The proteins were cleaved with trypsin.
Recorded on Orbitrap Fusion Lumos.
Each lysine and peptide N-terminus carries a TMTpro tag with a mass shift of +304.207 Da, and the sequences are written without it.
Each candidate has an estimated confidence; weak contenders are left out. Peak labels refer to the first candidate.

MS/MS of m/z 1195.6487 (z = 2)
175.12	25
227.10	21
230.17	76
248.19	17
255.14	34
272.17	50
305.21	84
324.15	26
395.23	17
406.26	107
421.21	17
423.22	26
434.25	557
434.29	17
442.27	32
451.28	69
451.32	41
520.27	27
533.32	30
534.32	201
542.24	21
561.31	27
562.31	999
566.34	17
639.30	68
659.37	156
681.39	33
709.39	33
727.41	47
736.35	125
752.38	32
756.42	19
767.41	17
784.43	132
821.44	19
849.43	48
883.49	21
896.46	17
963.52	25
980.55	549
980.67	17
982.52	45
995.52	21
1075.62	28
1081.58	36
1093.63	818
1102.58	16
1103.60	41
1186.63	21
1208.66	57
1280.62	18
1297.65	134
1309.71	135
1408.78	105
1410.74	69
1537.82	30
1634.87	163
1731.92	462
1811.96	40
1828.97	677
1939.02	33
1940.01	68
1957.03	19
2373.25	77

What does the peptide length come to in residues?
The peptide has 20 residues.

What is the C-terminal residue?
The residue is arginine (R).

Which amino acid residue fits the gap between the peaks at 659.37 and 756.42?
They sit 97.05 apart, and that matches proline (P) (residue mass 97.05).

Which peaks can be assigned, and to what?
* 175.12 = y1 +R
* 272.17 = y2 +P
* 442.27 = y4 +GL
* 727.41 = y7 +PST
* 784.43 = y8 +G
* 883.49 = y9 +V
* 980.55 = y10 +P
* 1093.63 = y11 +I
* 1208.66 = y12 +D
* 1309.71 = y13 +T
* 1408.78 = y14 +V
* 1537.82 = y15 +E
* 1634.87 = y16 +P
* 1731.92 = y17 +P
* 1828.97 = y18 +P
* 1957.03 = y19 +Q
* 434.25 = b1 +E
* 562.31 = b2 +Q
* 659.37 = b3 +P
* 756.42 = b4 +P
* 982.52 = b6 +PE
* 1081.58 = b7 +V
* 1297.65 = b9 +TD
* 1410.74 = b10 +I
* 255.14 = y2-17
* 767.41 = y8-17
* 963.52 = y10-17
* 1075.62 = y11-18
* 1811.96 = y18-17
* 1939.02 = y19-18
* 1940.01 = y19-17
* 1280.62 = b9-17
* 406.26 = a1
* 534.32 = a2
* 1186.63 = precursor-18^2+
* 227.10 = int. PE
* 324.15 = int. PPE
* 421.21 = int. PPPE
* 423.22 = int. PPEV
* 520.27 = int. PPPEV
* 542.24 = int. PEVTD
* 639.30 = int. PPEVTD
* 305.21 = whole tag

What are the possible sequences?
EQPPPEVTDIPVGPSTGLPR
Match probability: 0.99

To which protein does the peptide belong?
Beta-taxilin (Txlnb, Q8VBT1), residues 656 to 675.

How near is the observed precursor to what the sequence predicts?
+0.6 ppm, based on a calculated m/z of 1195.6480.

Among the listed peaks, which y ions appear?
y1, y2, y4, y7, y8, y9, y10, y11, y12, y13, y14, y15, y16, y17, y18 and y19.

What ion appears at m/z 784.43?
m/z 784.43, ion y8, the last 8 residues (GPSTGLPR), charge 1+.